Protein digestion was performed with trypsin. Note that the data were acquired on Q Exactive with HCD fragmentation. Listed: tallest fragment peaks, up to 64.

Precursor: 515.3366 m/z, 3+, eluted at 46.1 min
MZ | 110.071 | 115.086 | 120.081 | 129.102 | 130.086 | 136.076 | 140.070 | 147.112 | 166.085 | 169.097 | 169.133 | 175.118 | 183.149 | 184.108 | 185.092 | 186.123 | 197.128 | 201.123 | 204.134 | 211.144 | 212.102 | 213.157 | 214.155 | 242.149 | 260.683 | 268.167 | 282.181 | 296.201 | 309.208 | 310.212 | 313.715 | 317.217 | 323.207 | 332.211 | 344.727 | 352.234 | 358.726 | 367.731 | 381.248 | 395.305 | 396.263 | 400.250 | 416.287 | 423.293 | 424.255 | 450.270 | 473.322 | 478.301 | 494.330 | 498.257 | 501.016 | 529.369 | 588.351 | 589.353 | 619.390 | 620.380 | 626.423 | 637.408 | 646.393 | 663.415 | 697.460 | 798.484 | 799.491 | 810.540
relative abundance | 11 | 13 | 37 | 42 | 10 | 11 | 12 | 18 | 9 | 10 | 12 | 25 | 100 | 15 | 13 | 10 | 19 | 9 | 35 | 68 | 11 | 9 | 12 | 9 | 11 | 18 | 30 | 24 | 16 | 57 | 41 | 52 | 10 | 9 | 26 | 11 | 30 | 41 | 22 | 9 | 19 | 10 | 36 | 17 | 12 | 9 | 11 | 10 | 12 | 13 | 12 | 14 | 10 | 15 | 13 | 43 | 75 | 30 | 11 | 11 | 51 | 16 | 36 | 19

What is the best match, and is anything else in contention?
QLKPVAPIAPIVLGK (confidence 99%)

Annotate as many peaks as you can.
- y1, 147.112
- y2, 204.134
- y3, 317.217
- y4, 416.287
- y5, 529.369
- y6, 626.423
- y6++, 313.715
- y7, 697.460
- y8, 810.540
- b2, 242.149
- b6, 637.408
- b7++, 367.731
- y1-H2O, 129.102
- y1-NH3, 130.086
- y2-H2O, 186.123
- b3-H2O, 352.234
- b4-NH3, 450.270
- b6-H2O, 619.390
- b6-NH3, 620.380
- b7-H2O++, 358.726
- a2, 214.155
- internal PVA, 268.167
- internal API, 282.181
- internal PIV, 310.212
- internal VAPI, 381.248
- internal KPVA, 396.263
- internal PIVL, 423.293
- internal PVAPI, 478.301

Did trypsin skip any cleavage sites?
There are none.

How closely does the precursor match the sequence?
The calculated m/z equals 515.3360; accordingly, the error equals +1.2 ppm.